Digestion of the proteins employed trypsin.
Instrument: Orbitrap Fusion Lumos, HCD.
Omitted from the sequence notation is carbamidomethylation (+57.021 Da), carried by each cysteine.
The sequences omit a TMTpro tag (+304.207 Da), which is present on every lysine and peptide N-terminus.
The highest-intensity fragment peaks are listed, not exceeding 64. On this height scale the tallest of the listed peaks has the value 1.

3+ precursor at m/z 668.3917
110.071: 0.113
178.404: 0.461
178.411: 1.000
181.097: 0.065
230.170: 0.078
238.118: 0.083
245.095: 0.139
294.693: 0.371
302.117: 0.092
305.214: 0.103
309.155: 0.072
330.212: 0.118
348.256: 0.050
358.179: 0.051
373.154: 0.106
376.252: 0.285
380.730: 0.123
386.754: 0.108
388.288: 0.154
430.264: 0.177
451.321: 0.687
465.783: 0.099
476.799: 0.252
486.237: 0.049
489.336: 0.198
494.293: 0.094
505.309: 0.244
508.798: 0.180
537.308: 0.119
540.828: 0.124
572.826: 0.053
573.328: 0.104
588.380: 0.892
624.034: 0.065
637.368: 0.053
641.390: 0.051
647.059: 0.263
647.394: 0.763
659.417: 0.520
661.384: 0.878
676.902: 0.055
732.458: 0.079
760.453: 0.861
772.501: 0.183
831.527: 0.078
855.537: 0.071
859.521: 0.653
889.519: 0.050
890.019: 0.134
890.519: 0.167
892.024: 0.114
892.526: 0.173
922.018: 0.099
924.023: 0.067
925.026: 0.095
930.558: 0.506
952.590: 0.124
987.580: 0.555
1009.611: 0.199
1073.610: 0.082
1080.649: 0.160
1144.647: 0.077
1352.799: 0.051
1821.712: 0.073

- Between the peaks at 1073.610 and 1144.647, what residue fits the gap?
  Observed difference: 71.037. Matching residue: alanine (A). Residue mass: 71.037.

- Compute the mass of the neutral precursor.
  2002.153 Da [(m/z − 1.00728) × 3].

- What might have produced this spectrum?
  AIGDVVAGPM[+15.9949]LAHK
Estimated confidence: 95%
Not ruled out: none found

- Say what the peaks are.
  H immonium 110.071
PM[+15.9949] internal 245.095
y2++ 294.693
GPM[+15.9949] internal 302.117
tag ion 305.214
y3++ 330.212
a1 348.256
PM[+15.9949]L internal 358.179
AGPM[+15.9949] internal 373.154
b1 376.252
y4++ 386.754
y1 451.321
y6-CH4SO++ 476.799
b2 489.336
y7-CH4SO++ 505.309
y6++ 508.798
y7++ 537.308
y8-CH4SO++ 540.828
y8++ 572.826
y2 588.380
precursor-CH4SO+++ 647.059
y3 659.417
b4 661.384
a5 732.458
b5 760.453
y4 772.501
a6 831.527
y5-CH4SO 855.537
b6 859.521
b7 930.558
y6-CH4SO 952.590
b8 987.580
y7-CH4SO 1009.611
y7 1073.610
y8-CH4SO 1080.649
y8 1144.647